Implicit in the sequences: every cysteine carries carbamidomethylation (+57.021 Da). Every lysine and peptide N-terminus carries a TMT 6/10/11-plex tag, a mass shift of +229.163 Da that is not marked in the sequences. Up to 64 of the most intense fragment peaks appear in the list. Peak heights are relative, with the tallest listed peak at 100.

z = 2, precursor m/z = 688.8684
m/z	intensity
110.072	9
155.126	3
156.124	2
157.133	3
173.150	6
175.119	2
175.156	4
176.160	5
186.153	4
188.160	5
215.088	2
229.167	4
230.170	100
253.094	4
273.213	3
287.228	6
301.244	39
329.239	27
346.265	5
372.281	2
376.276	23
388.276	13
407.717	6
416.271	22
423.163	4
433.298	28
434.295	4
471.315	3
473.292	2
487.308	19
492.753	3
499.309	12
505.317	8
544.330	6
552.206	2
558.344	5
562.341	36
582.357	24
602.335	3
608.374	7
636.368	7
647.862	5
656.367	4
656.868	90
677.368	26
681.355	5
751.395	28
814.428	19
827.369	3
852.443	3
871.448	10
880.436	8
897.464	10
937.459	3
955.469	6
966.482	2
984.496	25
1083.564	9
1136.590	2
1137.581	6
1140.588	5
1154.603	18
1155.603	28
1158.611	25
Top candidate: VSM(ox)HDEGK
Probability: 0.99
Modifications: oxidation on M3
Chemical formula: C52[13C]8H99N13[15N]2O19S
Calculated mass: 1375.7171 Da
Error: +3.7 ppm
Backbone bonds with an ion: 7 of 7
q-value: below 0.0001
Protein: Titin (Ttn, A2ASS6)
Protein's organism: Mus musculus
Precursor neutral mass: 1375.722 Da
Fragment assignments: 230.170 = cleaved tag | 656.868 = precursor-CH4SO++ | 301.244 = a1+ | 562.341 = y3+ | 433.298 = y2+ | 751.395 = b5-CH4SO+ | 329.239 = b1+ | 677.368 = y4+ | 984.496 = y7-CH4SO+ | 376.276 = y1+ | 416.271 = b2+ | 814.428 = y5+ | 388.276 = a2+ | 499.309 = b3-CH4SO+ | 897.464 = y6-CH4SO+ | 110.072 = imm H | 880.436 = b6-CH4SO+ | 636.368 = b4-CH4SO+ | 407.717 = y5++ | 544.330 = y3-H2O+ | 937.459 = b7-CH4SO+

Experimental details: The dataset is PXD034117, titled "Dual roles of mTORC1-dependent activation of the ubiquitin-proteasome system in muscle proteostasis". Organism(s): Mus musculus. Sample conditions: material: skeletal muscle. The digest was prepared with trypsin. MS/MS acquired on Q Exactive HF.